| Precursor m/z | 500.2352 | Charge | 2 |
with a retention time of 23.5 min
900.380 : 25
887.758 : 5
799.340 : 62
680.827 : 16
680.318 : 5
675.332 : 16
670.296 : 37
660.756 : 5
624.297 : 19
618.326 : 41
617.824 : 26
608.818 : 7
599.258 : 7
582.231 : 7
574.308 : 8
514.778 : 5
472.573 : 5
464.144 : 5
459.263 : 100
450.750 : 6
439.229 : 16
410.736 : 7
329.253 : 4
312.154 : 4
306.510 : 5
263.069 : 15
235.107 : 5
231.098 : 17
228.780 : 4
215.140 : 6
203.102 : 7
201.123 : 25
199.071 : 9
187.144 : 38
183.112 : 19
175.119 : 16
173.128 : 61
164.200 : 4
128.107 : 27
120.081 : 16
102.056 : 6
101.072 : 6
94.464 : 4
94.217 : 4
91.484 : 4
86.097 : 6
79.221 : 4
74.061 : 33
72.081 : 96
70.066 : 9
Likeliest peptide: VTEAC[+57.0215]TYR
Probability correct: 0.90
Modified residues: carbamidomethylation on C5; Precursor error: +6.7 ppm; Cleavages seen: 6 of 7; Protein match: Laminin subunit alpha-5 (LAMA5, O15230); Observed mass: 998.456 Da; Order taken from the database: T6-Y7
Peak annotations: 72.08 = immonium V, 799.34 = y6+, 173.13 = a2+, 670.30 = y5+, 74.06 = immonium T, 201.12 = b2+, 900.38 = y7+, 183.11 = b2-H2O+, 231.10 = int. TE, 175.12 = y1+, 439.23 = y3+, 582.23 = y4-NH3+, 599.26 = y4+, 203.10 = int. TE-CO, 102.06 = immonium E, 312.15 = b3-H2O+

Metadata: Origin (species): Homo sapiens. The sample: strain: OVCAR433; material: exosomes from cell culture; health: epithelial ovarian cancer; method: Q Exactive LC-MS/MS. Digestion of the proteins employed trypsin. Tandem mass spectra were obtained by HCD.